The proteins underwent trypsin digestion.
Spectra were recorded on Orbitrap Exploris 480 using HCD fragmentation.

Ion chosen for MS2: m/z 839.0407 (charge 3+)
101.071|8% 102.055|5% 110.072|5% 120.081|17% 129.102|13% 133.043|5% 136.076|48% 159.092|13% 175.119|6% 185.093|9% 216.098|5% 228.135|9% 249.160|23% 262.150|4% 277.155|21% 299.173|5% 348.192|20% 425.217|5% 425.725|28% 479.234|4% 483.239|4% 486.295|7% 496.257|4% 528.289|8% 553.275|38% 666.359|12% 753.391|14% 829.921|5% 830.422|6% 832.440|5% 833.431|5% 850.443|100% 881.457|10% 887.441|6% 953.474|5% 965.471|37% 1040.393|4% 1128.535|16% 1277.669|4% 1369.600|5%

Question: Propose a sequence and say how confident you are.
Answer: IYAMFTNTDDNTYDPSIGAYSR
Conf.: 99%

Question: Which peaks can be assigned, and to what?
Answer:
* 175.119 = y1
* 262.150 = y2
* 425.217 = y3
* 496.257 = y4
* 553.275 = y5
* 666.359 = y6
* 753.391 = y7
* 850.443 = y8
* 425.725 = y8^2
* 965.471 = y9
* 483.239 = y9^2
* 1128.535 = y10
* 277.155 = b2
* 348.192 = b3
* 479.234 = b4
* 832.440 = y8-18
* 249.160 = a2
* 185.093 = internal-PS
* 216.098 = internal-TN
* 120.081 = immonium F
* 136.076 = immonium Y